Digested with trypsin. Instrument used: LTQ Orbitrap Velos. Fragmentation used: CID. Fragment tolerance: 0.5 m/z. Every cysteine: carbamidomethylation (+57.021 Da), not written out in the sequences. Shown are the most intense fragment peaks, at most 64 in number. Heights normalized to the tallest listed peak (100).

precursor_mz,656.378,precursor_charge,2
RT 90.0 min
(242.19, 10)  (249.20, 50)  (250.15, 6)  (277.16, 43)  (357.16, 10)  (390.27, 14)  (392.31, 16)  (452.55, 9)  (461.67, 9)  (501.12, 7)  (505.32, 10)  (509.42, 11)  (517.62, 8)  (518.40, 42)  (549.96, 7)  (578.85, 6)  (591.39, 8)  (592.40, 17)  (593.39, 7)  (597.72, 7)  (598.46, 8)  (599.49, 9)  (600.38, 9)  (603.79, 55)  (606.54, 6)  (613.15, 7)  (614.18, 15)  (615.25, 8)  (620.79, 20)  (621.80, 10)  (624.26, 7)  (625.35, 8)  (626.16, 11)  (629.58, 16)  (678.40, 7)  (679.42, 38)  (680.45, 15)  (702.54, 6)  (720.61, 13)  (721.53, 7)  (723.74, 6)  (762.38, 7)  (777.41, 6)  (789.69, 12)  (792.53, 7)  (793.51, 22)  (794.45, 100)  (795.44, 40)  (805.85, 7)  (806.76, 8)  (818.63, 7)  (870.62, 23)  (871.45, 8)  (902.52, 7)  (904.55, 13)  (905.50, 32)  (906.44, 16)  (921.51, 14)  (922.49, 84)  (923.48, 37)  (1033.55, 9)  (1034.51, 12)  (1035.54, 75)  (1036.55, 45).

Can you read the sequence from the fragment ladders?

Precursor at m/z 656.378 and 2+, hence neutral mass 1310.741 Da.

y series read C-terminus first; origin at water plus a proton (19.018):
y? 392.31: +373.29 = a gap, left open
y? 505.32: +113.01 = L/I
y? 592.40: +87.08 = S
y? 679.42: +87.02 = S
y? 794.45: +115.03 = D
y? 922.49: +128.04 = K/Q
y? 1035.54: +113.05 = L/I
From the end of the y ladder to the whole peptide (MH+): 276.21 = a mass that would fit E + F, or E + M(+15.99), or L/I + Y

In the b series, reading runs from the N-terminus and begins at a proton (1.007):
b2 277.16: +276.15 = a mass that would fit E + F, or E + M(+15.99), or L/I + Y
b3 390.27: +113.11 = L/I
b? 1033.55: +643.28 = a gap, left open
Step from the final b ion to the whole peptide (MH+ - H2O): 260.19 = a mass that would fit E + M, or F + L/I, or L/I + M(+15.99), or P + Y

From b 1033.55, y 392.31 and the neutral mass: 113.10 = L/I

So far the sequence reads [gap 276.15]L(K/Q)DSSLL[gap 260.19], with masses in place of the unread parts. L is written for L/I.

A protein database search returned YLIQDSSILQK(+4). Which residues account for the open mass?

YL weighs 276.147, for the gap of 276.15.
QK(+4) weighs 260.179, for the gap of 260.19.
Total: 1310.738 Da calculated, 1310.741 Da from the precursor.

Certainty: 99%
Ion assignments:
m/z 249.20: a_2
m/z 277.16: b_2
m/z 390.27: b_3
m/z 392.31: y_3
m/z 461.67: y_8++
m/z 501.12: b_4-NH3
m/z 505.32: y_4
m/z 509.42: y_9-H2O++
m/z 518.40: y_9++ or b_4
m/z 592.40: y_5
m/z 593.39: y_5 M+1
m/z 679.42: y_6
m/z 680.45: y_6 M+1
m/z 777.41: y_7-NH3
m/z 794.45: y_7
m/z 795.44: y_7 M+1
m/z 902.52: b_8-H2O
m/z 904.55: y_8-H2O
m/z 905.50: y_8-NH3
m/z 906.44: y_8-NH3 M+1
m/z 922.49: y_8
m/z 923.48: y_8 M+1
m/z 1033.55: b_9
m/z 1035.54: y_9
m/z 1036.55: y_9 M+1